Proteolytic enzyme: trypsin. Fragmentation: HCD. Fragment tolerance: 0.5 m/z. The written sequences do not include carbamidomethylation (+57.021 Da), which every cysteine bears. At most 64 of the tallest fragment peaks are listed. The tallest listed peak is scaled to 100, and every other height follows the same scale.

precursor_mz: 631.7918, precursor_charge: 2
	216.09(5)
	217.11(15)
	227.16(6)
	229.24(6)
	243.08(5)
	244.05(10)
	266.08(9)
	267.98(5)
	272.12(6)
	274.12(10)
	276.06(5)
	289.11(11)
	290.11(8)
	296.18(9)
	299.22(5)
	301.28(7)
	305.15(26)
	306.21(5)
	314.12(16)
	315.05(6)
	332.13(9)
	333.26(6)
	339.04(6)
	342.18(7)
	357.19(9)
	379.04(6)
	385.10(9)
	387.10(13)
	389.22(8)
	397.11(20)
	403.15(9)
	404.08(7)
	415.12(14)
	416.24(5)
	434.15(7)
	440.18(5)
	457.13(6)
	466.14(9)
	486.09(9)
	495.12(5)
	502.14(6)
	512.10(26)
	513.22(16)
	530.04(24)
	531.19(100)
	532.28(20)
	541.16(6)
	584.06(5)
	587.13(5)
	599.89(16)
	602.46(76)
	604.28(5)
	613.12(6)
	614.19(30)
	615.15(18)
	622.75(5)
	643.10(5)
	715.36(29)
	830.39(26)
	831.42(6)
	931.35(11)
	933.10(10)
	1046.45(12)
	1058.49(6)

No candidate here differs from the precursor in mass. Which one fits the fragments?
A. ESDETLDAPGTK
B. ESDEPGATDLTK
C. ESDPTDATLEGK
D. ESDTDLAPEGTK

Answer D: ESDTDLAPEGTK. The b and y ions that match come to 6 for A, 6 for B, 7 for C and 12 for D.

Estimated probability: 0.99
Fragment annotation: y5 at 531.19, y6 at 602.46, y7 at 715.36, y8 at 830.39, y3 at 305.15, b5-H2O at 530.04, y5 iso1 at 532.28, b3-H2O at 314.12, b2 at 217.11, b4-H2O at 415.12, y10 at 1046.45, y9 at 931.35, y9++ at 466.14, b3 at 332.13, y4 at 434.15, y8 iso1 at 831.42, precursor-H2O++ at 622.75